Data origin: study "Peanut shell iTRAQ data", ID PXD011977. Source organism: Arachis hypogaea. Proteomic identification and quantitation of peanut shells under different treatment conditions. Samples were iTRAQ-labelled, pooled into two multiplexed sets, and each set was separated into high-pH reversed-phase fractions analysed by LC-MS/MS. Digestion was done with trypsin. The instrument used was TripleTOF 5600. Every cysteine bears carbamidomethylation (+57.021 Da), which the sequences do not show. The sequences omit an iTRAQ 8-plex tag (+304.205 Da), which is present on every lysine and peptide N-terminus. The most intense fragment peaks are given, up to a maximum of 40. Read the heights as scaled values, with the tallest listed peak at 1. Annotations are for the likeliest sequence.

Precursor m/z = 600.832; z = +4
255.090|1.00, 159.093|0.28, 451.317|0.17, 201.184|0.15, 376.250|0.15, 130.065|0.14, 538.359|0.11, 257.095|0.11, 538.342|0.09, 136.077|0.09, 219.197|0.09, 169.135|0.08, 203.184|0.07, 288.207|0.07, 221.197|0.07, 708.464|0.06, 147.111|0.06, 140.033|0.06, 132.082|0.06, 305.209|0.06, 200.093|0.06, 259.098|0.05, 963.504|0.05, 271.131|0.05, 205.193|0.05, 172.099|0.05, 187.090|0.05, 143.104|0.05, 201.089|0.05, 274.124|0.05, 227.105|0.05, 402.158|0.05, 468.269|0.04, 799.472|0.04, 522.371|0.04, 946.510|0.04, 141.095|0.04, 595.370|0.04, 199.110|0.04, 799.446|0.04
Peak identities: {"451.317": "y1 +K", "538.342": "y2 +S", "708.464": "y4 +GI", "376.250": "b1 +A", "159.093": "immonium W"}
Top candidate: ASTSGWSWISEPVGISK, 65% / another sequence or form, 35%